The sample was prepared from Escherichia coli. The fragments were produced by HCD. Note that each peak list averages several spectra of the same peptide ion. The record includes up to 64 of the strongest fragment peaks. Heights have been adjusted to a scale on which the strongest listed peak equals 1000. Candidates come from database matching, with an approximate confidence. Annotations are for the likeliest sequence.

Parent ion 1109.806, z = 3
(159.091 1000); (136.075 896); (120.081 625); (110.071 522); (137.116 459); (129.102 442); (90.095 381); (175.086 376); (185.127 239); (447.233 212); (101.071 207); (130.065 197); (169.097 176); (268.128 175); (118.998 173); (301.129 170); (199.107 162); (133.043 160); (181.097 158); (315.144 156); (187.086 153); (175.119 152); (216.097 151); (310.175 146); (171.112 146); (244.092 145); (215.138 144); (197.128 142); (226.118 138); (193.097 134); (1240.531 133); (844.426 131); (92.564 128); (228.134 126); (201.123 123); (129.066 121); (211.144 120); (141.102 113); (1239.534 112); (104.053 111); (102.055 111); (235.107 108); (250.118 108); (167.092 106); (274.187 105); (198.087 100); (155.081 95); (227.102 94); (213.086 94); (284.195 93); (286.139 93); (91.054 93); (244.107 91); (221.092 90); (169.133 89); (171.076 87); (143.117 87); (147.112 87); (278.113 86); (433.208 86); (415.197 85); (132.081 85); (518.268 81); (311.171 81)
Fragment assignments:
m/z 147.11: y1
m/z 310.18: y2
m/z 447.23: y3
m/z 518.27: y4
m/z 1240.53: y11
m/z 129.07: b2
m/z 315.14: b3
m/z 129.10: y1-H2O
m/z 101.07: a2
m/z 268.13: int. PTS-H2O
m/z 286.14: int. PTS
m/z 433.21: int. PTSF
m/z 102.06: imm(E)
m/z 104.05: imm(M)
m/z 110.07: imm(H)
m/z 120.08: imm(F)
m/z 133.04: imm(C(cam))
m/z 136.08: imm(Y)
m/z 159.09: imm(W)
Possible sequences:
  AGWC[+57.0215]ADYNEPTSFLNTM[+15.9949]LSN[+0.9840]SSMNTAHYK (very weak)
  AGWC[+57.0215]ADYNEPTSFLNTM[+15.9949]LSNSSMN[+0.9840]TAHYK (very weak)
  AGWC[+57.0215]ADYN[+0.9840]EPTSFLNTM[+15.9949]LSNSSMNTAHYK (very weak)
  AGWC[+57.0215]ADYNEPTSFLN[+0.9840]TM[+15.9949]LSNSSMNTAHYK (very weak)
Protein match: Periplasmic oligopeptide-binding protein OppA (oppA, P23843)
Organism: Escherichia coli